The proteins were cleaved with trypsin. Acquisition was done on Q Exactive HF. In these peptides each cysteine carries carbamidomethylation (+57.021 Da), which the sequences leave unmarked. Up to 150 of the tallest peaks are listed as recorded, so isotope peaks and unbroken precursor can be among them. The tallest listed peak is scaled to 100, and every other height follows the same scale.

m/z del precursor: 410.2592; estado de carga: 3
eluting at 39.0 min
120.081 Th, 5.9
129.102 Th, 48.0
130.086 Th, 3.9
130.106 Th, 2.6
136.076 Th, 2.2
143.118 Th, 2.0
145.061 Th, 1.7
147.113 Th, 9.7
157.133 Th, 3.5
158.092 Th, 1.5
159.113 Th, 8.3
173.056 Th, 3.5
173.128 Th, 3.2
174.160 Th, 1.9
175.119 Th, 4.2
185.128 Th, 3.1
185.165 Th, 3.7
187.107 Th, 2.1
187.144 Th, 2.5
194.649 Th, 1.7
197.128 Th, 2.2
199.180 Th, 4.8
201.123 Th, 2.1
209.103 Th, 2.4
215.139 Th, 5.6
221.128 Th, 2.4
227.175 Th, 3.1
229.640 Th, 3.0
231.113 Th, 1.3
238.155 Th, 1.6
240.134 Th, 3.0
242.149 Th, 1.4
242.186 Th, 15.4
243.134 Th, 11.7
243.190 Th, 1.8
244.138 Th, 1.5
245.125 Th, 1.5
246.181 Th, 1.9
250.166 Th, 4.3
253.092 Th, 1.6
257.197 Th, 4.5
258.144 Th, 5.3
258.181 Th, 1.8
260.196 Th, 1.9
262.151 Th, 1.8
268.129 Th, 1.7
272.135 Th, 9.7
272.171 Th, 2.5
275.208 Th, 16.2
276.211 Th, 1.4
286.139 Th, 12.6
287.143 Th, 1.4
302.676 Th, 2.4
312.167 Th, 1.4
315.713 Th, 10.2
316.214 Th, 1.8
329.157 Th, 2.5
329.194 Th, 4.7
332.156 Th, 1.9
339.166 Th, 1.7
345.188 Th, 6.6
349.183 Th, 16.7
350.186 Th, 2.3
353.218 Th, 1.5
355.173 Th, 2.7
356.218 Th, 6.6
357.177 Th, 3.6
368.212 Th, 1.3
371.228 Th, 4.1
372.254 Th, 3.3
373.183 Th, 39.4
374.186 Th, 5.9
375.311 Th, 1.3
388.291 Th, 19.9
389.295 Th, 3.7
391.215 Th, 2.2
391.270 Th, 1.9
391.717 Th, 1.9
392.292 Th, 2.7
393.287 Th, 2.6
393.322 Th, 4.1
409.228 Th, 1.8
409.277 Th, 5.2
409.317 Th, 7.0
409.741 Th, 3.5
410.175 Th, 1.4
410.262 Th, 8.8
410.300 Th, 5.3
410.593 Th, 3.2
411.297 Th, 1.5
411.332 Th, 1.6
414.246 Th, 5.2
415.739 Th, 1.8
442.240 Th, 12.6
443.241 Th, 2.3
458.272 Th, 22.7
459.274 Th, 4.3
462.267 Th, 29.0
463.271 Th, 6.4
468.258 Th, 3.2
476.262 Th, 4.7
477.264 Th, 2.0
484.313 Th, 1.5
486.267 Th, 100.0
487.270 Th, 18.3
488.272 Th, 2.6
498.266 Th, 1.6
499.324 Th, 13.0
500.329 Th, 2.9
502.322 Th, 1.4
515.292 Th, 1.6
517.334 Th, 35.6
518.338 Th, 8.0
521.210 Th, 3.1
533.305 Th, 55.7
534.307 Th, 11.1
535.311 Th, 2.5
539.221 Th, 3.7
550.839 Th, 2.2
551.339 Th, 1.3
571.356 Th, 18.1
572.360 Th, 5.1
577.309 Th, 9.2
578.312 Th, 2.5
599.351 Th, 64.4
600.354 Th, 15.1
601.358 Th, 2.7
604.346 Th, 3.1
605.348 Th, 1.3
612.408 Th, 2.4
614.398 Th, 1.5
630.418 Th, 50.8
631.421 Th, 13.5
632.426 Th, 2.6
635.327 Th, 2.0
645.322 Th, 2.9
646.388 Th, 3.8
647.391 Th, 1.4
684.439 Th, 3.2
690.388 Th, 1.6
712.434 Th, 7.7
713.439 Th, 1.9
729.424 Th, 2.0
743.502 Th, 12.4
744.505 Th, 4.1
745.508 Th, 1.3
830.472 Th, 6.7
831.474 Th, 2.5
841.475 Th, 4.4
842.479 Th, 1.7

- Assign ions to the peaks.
  147.113  y1 +K
260.196  y2 +L
517.334  y4 +KE
630.418  y5 +L
315.713  y5(2+)
243.134  b2 +EI
356.218  b3 +L
599.351  b5 +SR
712.434  b6 +L
129.102  y1-H2O
130.086  y1-NH3
242.186  y2-H2O
371.228  y3-H2O
499.324  y4-H2O
250.166  y4-H2O(2+)
612.408  y5-H2O
215.139  a2
571.356  a5
684.439  a6
484.313  int(LKEL)
130.106  y1-H2O+i
243.190  y2-H2O+i
244.138  b2+i
316.214  y5(2+)+i
500.329  y4-H2O+i
518.338  y4+i
572.360  a5+i
600.354  b5+i
601.358  b5+2i
631.421  y5+i
632.426  y5+2i
713.439  b6+i

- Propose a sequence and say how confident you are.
  EILSRLKELK, 0.90; or EILSRLEKLK, 0.05
Two adjacent residues could be the other way round.

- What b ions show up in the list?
  b2, b3, b5 and b6.

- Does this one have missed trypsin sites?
  The chain stayed uncut after R5 and K7, which makes 2.

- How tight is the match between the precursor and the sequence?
  The calculated m/z equals 410.2590; accordingly, the error equals +0.6 ppm.